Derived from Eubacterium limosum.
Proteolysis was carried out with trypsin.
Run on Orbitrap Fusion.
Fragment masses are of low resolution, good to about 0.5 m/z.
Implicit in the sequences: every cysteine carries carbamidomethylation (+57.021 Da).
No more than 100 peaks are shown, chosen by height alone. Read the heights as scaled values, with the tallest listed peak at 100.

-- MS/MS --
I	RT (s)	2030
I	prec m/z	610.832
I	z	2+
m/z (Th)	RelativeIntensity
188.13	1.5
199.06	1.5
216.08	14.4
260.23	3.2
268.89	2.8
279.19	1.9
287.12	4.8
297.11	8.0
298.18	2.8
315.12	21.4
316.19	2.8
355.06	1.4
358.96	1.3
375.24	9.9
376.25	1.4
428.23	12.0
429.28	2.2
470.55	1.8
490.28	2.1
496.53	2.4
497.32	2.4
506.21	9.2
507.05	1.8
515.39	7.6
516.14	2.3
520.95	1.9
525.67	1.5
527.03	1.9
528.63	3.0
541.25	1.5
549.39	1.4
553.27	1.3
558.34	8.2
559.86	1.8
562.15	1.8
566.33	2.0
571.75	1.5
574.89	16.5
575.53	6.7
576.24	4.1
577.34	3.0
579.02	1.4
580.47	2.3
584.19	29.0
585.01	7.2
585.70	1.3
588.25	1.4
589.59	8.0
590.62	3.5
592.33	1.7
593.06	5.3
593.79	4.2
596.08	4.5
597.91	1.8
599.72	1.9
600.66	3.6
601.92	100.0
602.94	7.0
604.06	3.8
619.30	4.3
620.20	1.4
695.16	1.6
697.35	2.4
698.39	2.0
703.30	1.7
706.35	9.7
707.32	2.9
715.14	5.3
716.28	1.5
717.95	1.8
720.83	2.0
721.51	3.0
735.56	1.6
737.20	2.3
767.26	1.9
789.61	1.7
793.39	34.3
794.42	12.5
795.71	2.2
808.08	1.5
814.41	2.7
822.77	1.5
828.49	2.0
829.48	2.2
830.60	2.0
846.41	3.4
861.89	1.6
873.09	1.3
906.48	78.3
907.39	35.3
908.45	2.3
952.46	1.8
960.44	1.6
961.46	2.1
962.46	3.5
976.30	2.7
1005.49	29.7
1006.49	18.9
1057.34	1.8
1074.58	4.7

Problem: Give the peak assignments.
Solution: 601.92 -> precursor-H2O²⁺, 906.48 -> y8, 907.39 -> y8+i, 793.39 -> y7, 1005.49 -> y9, 584.19 -> b6-H2O, 315.12 -> b3, 1006.49 -> y9+i, 216.08 -> b2, 794.42 -> y7+i, 428.23 -> b4, 375.24 -> y3, 706.35 -> y6, 506.21 -> y4, 297.11 -> b3-H2O, 515.39 -> b5, 585.01 -> b6-H2O+i, 287.12 -> a3, 1074.58 -> b10, 619.30 -> y5, 846.41 -> b8, 260.23 -> y2, 707.32 -> y6+i, 497.32 -> b5-H2O, 697.35 -> b7-H2O, 429.28 -> b4+i, 829.48 -> b8-NH3, 961.46 -> b9, 828.49 -> b8-H2O, 507.05 -> y4+i, 376.25 -> y3+i, 620.20 -> y5+i

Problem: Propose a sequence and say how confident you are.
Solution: NTVISSLMDLK
Assignment confidence: confident, 99%

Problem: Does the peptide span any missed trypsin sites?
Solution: None.

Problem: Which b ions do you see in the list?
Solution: b2, b3, b4, b5, b8, b9 and b10.